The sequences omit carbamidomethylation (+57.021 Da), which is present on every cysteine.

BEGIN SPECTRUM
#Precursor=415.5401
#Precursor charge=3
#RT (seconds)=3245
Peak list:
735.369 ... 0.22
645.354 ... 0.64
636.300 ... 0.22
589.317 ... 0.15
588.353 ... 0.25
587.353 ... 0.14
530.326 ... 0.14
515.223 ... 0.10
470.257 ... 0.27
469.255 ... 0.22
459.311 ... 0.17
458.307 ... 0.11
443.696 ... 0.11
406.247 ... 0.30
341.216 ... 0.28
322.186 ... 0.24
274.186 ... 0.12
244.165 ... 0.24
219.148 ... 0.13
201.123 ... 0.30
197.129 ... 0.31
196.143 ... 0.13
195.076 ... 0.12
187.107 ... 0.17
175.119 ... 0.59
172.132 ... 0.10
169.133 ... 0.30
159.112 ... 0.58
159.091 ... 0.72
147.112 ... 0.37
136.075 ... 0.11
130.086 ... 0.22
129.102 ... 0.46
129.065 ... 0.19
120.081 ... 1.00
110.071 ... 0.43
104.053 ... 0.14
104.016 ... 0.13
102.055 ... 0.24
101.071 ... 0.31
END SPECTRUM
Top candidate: QEFQHFSPPK
ID confidence: 0.90
Modifications: none
Elemental formula: C58H81N15O16
Backbone bonds with an ion: 3 of 9
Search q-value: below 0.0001
Protein: Protein Shroom4 (Shroom4, Q1W617)
Protein positions: 1237-1246
Organism: Mus musculus
Observed mass: 1243.598 Da
Order not shown by the fragments: Q1-S7
Peak assignments:
101.07 a1
102.06 Imm-E
110.07 Imm-H
120.08 Imm-F
129.10 y1-H2O
130.09 y1-NH3
147.11 y1
244.17 y2
341.22 y3
443.70 b7-H2O++
515.22 b4-H2O

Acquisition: Taxon: Mus musculus. Conditions of this sample: strain: Pkd1 flox/flox; Pax8rtTA; TetOCre; material: primary kidney cell culture; extract: anti-Anks3 immunoprecipitate, 75 kDa gel band. Enzymatic digestion was performed using trypsin. Tandem mass spectra were obtained on Q Exactive Plus.